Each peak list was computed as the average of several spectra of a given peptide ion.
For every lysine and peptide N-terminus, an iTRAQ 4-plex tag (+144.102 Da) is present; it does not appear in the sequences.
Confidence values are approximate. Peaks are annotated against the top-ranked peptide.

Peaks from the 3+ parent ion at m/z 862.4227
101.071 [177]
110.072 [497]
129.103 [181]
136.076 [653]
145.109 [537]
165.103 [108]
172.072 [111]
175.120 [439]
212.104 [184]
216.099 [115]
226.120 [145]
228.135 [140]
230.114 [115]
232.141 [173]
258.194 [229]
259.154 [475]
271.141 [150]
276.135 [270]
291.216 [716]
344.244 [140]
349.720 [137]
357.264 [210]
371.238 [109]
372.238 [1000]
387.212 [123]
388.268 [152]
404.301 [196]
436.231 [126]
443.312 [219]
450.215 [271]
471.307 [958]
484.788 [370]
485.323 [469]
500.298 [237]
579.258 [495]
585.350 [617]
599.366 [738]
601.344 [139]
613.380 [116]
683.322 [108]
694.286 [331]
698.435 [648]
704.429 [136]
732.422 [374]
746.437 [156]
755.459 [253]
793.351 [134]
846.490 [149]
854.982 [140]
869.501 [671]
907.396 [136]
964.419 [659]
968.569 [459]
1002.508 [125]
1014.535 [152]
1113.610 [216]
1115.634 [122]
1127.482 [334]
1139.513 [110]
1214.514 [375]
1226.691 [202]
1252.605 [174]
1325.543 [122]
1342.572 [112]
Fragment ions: y1 +R 175.120; y2 +G 232.141; y4 +SM 450.215; y5 +E 579.258; y6 +D 694.286; y7 +V 793.351; y8 +N 907.396; y9 +G 964.419; y10 +Y 1127.482; y11 +S 1214.514; y12 +Q 1342.572; b1 +I 258.194; b2 +V 357.264; b3 +Q 485.323; b4 +N 599.366; b5 +V 698.435; b6 +G 755.459; b7 +N 869.501; b8 +V 968.569; b9 +F 1115.634; y12-NH3 1325.543; internal GN 172.072; internal QS 216.099; internal VQ 228.135; internal NVG 271.141; internal FQ 276.135; Q immonium 101.071; Y immonium 136.076; whole tag 145.109
Possible peptides:
#1 IVQNVGNVFQQSYGNVDESMGR [high]
PTMs: only the fixed ones; Molecular formula: C107[13C]3H173N32[15N]O37S; Monoisotopic mass: 2584.2462 Da; Cleavages seen: 20 of 21; Order taken from the database: S19-M20

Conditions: Sample source (organism): Plasmodium falciparum. Fragmentation: HCD.